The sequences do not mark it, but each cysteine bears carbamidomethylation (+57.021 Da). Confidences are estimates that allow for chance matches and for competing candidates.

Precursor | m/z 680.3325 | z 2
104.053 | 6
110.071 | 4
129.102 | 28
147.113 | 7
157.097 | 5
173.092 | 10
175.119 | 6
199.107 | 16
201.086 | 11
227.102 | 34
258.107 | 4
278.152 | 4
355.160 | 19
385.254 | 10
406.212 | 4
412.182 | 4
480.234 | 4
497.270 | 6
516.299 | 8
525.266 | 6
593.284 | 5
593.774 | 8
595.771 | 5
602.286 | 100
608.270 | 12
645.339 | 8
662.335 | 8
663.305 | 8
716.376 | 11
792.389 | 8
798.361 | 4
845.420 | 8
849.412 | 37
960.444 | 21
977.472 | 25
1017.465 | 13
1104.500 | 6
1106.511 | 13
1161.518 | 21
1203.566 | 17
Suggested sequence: GVPEQGLASDQMK
Estimated confidence: 0.99
Modifications: none
Precursor error: +0.3 ppm
Intensity explained: 72%
Assigned peaks:
104.053 | 6 Imm-M
110.071 | 4 ?
129.102 | 28 a2
147.113 | 7 y1
157.097 | 5 b2
173.092 | 10 ?
175.119 | 6 ?
199.107 | 16 internal PE-CO
201.086 | 11 ?
227.102 | 34 internal PE
258.107 | 4 ?
278.152 | 4 y2
355.160 | 19 internal PEQ
385.254 | 10 ?
406.212 | 4 y3
412.182 | 4 internal PEQG
480.234 | 4 y9-H2O++
497.270 | 6 ?
516.299 | 8 ?
525.266 | 6 internal PEQGL
593.284 | 5 y11-H2O++
593.774 | 8 y11-NH3++
595.771 | 5 ?
602.286 | 100 y11++
608.270 | 12 y5
645.339 | 8 ?
662.335 | 8 ?
663.305 | 8 ?
716.376 | 11 ?
792.389 | 8 y7
798.361 | 4 ?
845.420 | 8 ?
849.412 | 37 y8
960.444 | 21 y9-NH3
977.472 | 25 y9
1017.465 | 13 ?
1104.500 | 6 ?
1106.511 | 13 y10
1161.518 | 21 ?
1203.566 | 17 y11
Further peaks fit a co-eluting peptide: AEGSGDEAEMPIR, 2+, precursor 681.30. Ions: y1 175.119, b2 201.086, b3 258.107, y3 385.254, y4 516.299, y5 645.339, y6 716.376, y7 845.420, y9 1017.465, y10 1104.500, y11 1161.518

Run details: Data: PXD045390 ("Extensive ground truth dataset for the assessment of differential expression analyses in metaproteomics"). Proteolytic enzyme: trypsin. Recorded with HCD fragmentation (instrument: Orbitrap Exploris 480).